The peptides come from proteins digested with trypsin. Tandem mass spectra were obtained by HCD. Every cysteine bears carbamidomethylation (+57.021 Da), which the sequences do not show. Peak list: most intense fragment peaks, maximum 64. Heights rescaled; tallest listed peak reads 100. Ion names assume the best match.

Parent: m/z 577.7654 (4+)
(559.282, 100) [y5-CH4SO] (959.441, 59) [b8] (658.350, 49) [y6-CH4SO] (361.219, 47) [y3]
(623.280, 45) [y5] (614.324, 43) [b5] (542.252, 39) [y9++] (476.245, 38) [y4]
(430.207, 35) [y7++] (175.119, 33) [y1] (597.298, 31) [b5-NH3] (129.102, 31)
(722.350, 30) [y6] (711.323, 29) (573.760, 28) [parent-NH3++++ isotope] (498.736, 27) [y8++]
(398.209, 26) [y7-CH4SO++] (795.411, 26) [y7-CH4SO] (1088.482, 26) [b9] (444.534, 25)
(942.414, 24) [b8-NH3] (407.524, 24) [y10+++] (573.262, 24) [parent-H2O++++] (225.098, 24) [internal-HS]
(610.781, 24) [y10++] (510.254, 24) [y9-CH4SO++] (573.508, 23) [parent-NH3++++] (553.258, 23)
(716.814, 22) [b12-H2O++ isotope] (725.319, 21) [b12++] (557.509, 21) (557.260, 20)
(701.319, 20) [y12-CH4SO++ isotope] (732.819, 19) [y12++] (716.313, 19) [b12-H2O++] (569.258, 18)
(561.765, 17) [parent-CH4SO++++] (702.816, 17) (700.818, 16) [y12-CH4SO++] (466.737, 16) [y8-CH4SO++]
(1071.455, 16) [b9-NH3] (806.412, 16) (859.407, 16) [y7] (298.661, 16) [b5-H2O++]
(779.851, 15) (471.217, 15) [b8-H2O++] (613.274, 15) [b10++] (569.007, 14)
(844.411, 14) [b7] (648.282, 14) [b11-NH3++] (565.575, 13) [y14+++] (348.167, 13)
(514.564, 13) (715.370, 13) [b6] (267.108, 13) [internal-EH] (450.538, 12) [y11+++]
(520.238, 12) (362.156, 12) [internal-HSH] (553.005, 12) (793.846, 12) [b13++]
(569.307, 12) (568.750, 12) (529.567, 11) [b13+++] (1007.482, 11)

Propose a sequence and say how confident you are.
QLRTDTEDEHSHHVM[Oxidation]DSVR 99%

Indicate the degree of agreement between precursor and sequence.
Calculation gives m/z 577.7647, hence an error of +1.2 ppm.

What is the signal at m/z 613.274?
The annotation at m/z 613.274 is b10++, which stands for the first 10 residues (QLRTDTEDEH), charge 2+.